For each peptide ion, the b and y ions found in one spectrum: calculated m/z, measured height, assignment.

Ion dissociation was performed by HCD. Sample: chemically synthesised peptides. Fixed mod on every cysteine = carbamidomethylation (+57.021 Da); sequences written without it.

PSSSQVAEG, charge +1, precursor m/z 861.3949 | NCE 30
185.092 1300 b2
205.082 400 y2
272.124 1300 b3
359.156 2200 b4
487.215 9502 b5
503.246 700 y5
586.283 10000 b6
657.320 3999 b7
786.363 2500 b8

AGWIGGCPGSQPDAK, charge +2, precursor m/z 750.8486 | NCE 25
147.113 200 y1
218.150 700 y2
315.145 5601 b3
333.177 100 y3
428.229 1801 b4
430.230 3501 y4
485.251 900 b5
537.238 100 y11++
542.272 500 b6
558.288 400 y5
593.780 2400 y12++
645.320 300 y6
686.819 1300 y13++
702.303 2000 b7
715.330 200 y14++
799.394 6299 y8
943.409 400 b10
959.425 1200 y9
1016.447 2500 y10
1071.468 1300 b11
1073.468 10000 y11
1186.552 1300 y12
1283.547 200 b13
1354.584 200 b14

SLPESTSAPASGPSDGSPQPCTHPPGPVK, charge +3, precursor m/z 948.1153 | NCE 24
201.123 484 b2
427.219 161 b4
545.279 806 y10++
594.361 1129 y6
657.835 968 y12++
729.862 484 y14++
773.368 645 b8
870.420 161 b9
879.417 484 y17++
907.928 806 y18++
951.444 645 y19++
986.963 161 y20++
1035.489 10000 y21++
1071.008 1935 y22++
1089.551 968 y10
1114.524 1935 y23++
1165.047 1129 y24++
1208.563 1612 y25++
1273.085 484 y26++
1314.662 484 y12
1321.611 1452 y27++
1458.716 323 y14

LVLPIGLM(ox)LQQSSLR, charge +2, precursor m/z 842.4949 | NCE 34
175.119 1600 y1
213.160 10000 b2
288.203 600 y2
326.244 800 b3
375.235 800 y3
423.297 700 b4
462.267 1500 y4
489.755 300 y8++
574.808 200 y10++
590.326 1600 y5
593.402 200 b6
631.350 700 y11++
679.877 7598 y12++
718.384 2100 y6
736.419 1600 y13++
831.468 2700 y7
978.504 1801 y8
1091.588 800 y9
1148.609 4399 y10
1261.693 1000 y11
1358.746 3501 y12
1471.830 300 y13

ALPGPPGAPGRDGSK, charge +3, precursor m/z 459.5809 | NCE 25
147.113 465 y1
185.128 1396 b2
291.166 233 y3
358.688 465 y7++
471.244 1628 y10++
519.770 6513 y11++
548.281 3489 y12++
596.807 10000 y13++
716.369 698 y7
941.480 698 y10

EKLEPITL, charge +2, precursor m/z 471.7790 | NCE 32
132.102 8101 y1
233.150 10000 y2
258.145 1400 b2
371.229 1801 b3
443.286 1400 y4
500.271 3201 b4
597.324 1801 b5
710.408 2600 b6
811.456 1300 b7

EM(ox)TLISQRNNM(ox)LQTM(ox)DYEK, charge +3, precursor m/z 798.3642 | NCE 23
147.113 213 y1
277.085 1064 b2
378.133 425 b3
491.217 425 b4
604.301 638 b5
787.851 851 y12++
802.329 851 y6
851.880 1064 y13++
895.396 10000 y14++
920.424 425 b15++
930.387 851 y7
951.938 6172 y15++
1008.480 1277 y16++
1043.471 638 y8
1059.004 3191 y17++

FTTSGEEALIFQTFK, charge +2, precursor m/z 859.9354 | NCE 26
147.113 1000 y1
249.123 3601 b2
294.181 1500 y2
350.171 300 b3
395.229 3201 y3
437.203 400 b4
494.225 300 b5
523.287 2900 y4
613.327 300 y10++
623.267 600 b6
670.356 10000 y5
685.354 100 y12++
735.877 1100 y13++
752.310 700 b7
783.440 7002 y6
786.401 300 y14++
823.347 900 b8
896.524 5298 y7
936.431 1200 b9
967.561 6001 y8
1049.515 800 b10
1096.604 5601 y9
1196.583 300 b11
1225.646 2700 y10
1282.668 5498 y11
1324.642 100 b12
1369.700 5098 y12
1425.690 100 b13
1470.747 3701 y13
1571.795 300 y14
1572.758 300 b14

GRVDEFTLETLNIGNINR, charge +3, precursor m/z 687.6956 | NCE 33
175.119 1300 y1
289.162 1000 y2
402.246 600 y3
403.196 700 b7++
428.225 900 b4
459.738 100 b8++
516.289 1400 y4
524.259 500 b9++
557.268 1300 b5
573.310 10000 y5
574.783 600 b10++
686.394 3301 y6
704.336 1600 b6
744.888 400 b13++
800.437 7900 y7
805.384 4099 b7
913.521 1700 y8
918.468 3000 b8
1014.569 1600 y9
1047.510 2800 b9
1143.612 800 y10
1148.558 1600 b10
1261.642 500 b11
1375.685 900 b12

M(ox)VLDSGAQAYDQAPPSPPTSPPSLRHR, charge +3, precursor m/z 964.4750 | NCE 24
175.119 1333 y1
247.111 6665 b2
360.195 6001 b3
431.754 2666 y7++
475.222 1333 b4
562.254 667 b5
622.847 6001 y11++
714.889 1333 y13++
763.415 8667 y14++
798.934 667 y15++
862.963 3333 y16++
920.477 1333 y17++
1002.008 2000 y18++
1037.527 2000 y19++
1101.556 2666 y20++
1137.075 1333 y21++
1165.585 3333 y22++
1209.101 5332 y23++
1266.615 10000 y24++
1323.157 10000 y25++

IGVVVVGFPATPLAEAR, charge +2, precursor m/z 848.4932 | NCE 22
175.119 200 y1
246.156 300 y2
270.181 600 b3
369.250 1700 b4
375.199 200 y3
468.318 3601 b5
567.386 3301 b6
614.838 200 y12++
624.408 1300 b7
656.373 900 y6
664.372 400 y13++
713.906 300 y14++
757.420 400 y7
771.476 4700 b8
828.457 300 y8
925.510 10000 y9
939.566 200 b10
1040.614 300 b11
1072.579 2000 y10
1129.600 7202 y11
1228.668 3701 y12
1327.737 1100 y13